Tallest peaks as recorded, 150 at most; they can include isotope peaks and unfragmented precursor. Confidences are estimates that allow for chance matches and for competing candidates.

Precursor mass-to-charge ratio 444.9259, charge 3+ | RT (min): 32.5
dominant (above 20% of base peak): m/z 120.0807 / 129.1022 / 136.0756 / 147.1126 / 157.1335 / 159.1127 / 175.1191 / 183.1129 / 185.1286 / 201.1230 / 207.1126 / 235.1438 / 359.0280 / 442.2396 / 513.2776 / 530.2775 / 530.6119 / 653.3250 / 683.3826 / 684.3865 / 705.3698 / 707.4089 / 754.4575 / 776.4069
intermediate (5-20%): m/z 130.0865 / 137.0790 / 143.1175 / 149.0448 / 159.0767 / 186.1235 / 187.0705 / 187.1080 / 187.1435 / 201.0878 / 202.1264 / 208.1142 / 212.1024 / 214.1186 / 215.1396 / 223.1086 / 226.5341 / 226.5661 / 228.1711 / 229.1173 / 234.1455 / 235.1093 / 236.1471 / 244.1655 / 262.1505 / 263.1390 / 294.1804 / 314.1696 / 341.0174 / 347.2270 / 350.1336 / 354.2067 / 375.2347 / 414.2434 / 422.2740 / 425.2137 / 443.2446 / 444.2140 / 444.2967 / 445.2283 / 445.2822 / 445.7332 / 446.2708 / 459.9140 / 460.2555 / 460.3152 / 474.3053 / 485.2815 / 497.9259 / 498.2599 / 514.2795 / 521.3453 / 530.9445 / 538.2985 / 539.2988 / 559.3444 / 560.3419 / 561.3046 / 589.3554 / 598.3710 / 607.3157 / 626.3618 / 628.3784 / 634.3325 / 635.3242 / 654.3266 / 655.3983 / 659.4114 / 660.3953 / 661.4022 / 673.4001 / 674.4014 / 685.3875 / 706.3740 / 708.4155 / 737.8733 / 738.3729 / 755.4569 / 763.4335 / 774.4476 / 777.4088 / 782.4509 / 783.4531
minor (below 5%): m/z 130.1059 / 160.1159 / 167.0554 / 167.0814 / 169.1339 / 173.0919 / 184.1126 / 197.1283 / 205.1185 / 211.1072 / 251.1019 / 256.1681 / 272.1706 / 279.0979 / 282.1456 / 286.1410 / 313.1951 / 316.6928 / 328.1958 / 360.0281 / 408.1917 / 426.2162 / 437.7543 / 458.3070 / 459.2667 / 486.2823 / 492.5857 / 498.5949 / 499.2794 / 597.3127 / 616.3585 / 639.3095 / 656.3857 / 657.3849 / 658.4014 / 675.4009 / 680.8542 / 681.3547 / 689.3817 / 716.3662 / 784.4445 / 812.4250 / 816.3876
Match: RVGEALGEVKFK [very high]
Monoisotopic mass: 1331.7561 Da | Error: -0.2 ppm | Explained intensity: 30% | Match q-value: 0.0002 | Observed mass: 1331.756 Da | Residues the ladder does not order: R1-G3
Peak annotations: {"120.0807": "b2-NH3²⁺", "129.1022": "y1-H2O", "130.0865": "y1-NH3", "130.1059": "y1-H2O iso1", "147.1126": "y1", "286.1410": "VGE internal", "294.1804": "y2", "313.1951": "b3", "314.1696": "EAL internal", "316.6928": "y5-H2O²⁺", "354.2067": "y6²⁺", "414.2434": "a4", "422.2740": "y3", "425.2137": "b4-NH3", "426.2162": "b4-NH3 iso1", "437.7543": "y8-NH3²⁺", "442.2396": "b4", "443.2446": "b4 iso1", "485.2815": "a5", "486.2823": "a5 iso1", "513.2776": "b5", "514.2795": "b5 iso1", "521.3453": "y4", "626.3618": "b6", "683.3826": "b7", "684.3865": "b7 iso1", "685.3875": "b7 iso2", "707.4089": "y6", "708.4155": "y6 iso1", "812.4250": "b8"}

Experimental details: Source organism: Fervidobacterium pennivorans DSM 9078. Conditions of this sample: strain: DSM 9078; genome: CP003260. Digestion was done with trypsin. The instrument in this experiment was Orbitrap Exploris 480.